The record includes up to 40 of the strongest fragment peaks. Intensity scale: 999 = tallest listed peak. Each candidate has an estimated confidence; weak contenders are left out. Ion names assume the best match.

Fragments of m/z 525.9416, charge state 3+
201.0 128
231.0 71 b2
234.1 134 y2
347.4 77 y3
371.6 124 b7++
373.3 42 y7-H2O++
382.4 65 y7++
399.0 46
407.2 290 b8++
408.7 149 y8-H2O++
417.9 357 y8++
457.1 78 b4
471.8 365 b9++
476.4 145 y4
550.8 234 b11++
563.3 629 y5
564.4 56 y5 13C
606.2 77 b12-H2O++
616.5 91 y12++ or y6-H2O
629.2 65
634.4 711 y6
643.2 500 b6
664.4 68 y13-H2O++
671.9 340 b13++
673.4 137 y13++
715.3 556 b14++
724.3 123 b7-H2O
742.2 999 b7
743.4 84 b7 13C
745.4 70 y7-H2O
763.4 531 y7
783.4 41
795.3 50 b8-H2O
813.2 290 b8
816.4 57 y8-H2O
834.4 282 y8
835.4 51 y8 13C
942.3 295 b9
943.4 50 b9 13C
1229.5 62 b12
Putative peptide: TELIN[Deamidated]AVAEASELSK
Estimated probability: 0.95
Molecular formula: C67H114N16O27; Calculated monoisotopic mass: 1574.8039 Da; Mass error: -0.6 ppm; Explained intensity: 97%; Bond coverage: 11 of 14; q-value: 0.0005; Protein: DNA-binding protein HU 1 (hbs, P08821); Observed mass: 1574.803 Da

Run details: The biological material was derived from Bacillus subtilis subsp. subtilis str. 168. Proteolysis was carried out with trypsin. MS used: Q Exactive Plus. Fragment m/z values are accurate only to about 0.5.